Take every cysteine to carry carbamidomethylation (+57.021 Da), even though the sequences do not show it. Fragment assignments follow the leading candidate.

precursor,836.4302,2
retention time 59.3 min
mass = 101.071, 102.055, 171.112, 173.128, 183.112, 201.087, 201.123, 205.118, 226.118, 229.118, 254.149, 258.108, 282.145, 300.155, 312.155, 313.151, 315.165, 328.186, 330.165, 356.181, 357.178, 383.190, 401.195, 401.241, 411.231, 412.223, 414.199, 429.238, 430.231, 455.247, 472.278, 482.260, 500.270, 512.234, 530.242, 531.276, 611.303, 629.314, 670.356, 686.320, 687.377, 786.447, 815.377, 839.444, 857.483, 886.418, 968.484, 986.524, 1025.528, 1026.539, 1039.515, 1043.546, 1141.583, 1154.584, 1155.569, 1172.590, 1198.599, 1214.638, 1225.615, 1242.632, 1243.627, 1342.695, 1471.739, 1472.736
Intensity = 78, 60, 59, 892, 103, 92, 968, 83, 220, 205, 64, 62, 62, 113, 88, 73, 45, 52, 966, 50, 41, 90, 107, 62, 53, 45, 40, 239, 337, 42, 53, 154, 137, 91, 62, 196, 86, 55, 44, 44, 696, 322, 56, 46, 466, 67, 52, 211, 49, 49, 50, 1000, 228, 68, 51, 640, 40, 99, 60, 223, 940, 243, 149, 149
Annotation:
205.118,y2
430.231,y4
531.276,y5
687.377,y6
786.447,y7
857.483,y8
986.524,y9
1043.546,y10
1172.590,y11
1243.627,y12
1342.695,y13
1471.739,y14
201.123,b2
330.165,b3
429.238,b4
500.270,b5
629.314,b6
815.377,b8
886.418,b9
1141.583,b11
1242.632,b12
315.165,y3-H2O
412.223,y4-H2O
1025.528,y10-H2O
1154.584,y11-H2O
1155.569,y11-NH3
183.112,b2-H2O
312.155,b3-H2O
482.260,b5-H2O
611.303,b6-H2O
1225.615,b12-NH3
173.128,a2
401.241,a4
472.278,a5
1214.638,a12
171.112,int VA
201.087,int AE
226.118,int PQ
229.118,int VE
258.108,int AEG
282.145,int EVA-H2O
300.155,int EVA
313.151,int PQS
328.186,int VEV
357.178,int VAEG
414.199,int TPQS
101.071,immonium Q
102.055,immonium E
1026.539,y10-H2O 13C
1472.736,y14 13C
Peptide: TVEVAEGEAVRTPQSV, firm, 99%
Modified residues: none; Theoretical neutral mass: 1670.8475 Da; Cleavages seen: 12 of 15; Protein: Protein LYRIC (MTDH, Q86UE4); Protein positions: 132-147; Organism: Homo sapiens; Precursor neutral mass: 1670.846 Da; Order taken from the database: T1-V2, P13-Q14, S15-V16

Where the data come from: The sample comes from Homo sapiens. The sample: method: Q Exactive, LC-MS/MS. The fragments were produced by HCD.